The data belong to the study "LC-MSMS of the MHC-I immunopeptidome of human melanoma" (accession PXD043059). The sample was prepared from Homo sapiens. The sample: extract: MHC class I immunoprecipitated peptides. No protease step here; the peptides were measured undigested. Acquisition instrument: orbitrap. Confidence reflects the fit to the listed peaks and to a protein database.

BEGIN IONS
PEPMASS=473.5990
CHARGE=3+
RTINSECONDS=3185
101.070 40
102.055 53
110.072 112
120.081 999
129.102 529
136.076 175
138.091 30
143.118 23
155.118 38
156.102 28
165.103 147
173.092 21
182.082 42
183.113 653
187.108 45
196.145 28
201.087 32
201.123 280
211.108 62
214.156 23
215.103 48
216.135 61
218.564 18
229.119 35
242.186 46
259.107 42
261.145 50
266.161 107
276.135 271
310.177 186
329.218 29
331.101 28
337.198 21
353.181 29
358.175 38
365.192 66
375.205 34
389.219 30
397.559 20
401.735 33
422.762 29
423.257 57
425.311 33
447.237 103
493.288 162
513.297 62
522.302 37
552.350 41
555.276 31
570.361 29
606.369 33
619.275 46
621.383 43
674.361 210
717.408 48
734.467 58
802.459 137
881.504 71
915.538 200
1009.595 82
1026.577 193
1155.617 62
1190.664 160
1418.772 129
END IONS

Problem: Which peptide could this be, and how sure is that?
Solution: EVFQLKGGIHKY [99%]

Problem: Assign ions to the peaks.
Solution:
  101.070 imm(Q)
  102.055 a_1
  110.072 imm(H)
  120.081 imm(F)
  136.076 imm(Y)
  182.082 y_1
  201.123 a_2
  211.108 b_2-H2O
  229.119 b_2
  242.186 LK internal
  266.161 HK internal
  276.135 FQ internal
  310.177 y_2
  358.175 b_3-H2O
  365.192 GGIH internal
  375.205 VFQ internal
  389.219 FQL internal
  397.559 y_10 3+
  401.735 y_7 2+
  447.237 y_3
  522.302 y_9 2+
  674.361 y_6
  802.459 b_7
  915.538 y_8
  1026.577 y_9-NH3
  1190.664 y_10
  1418.772 prec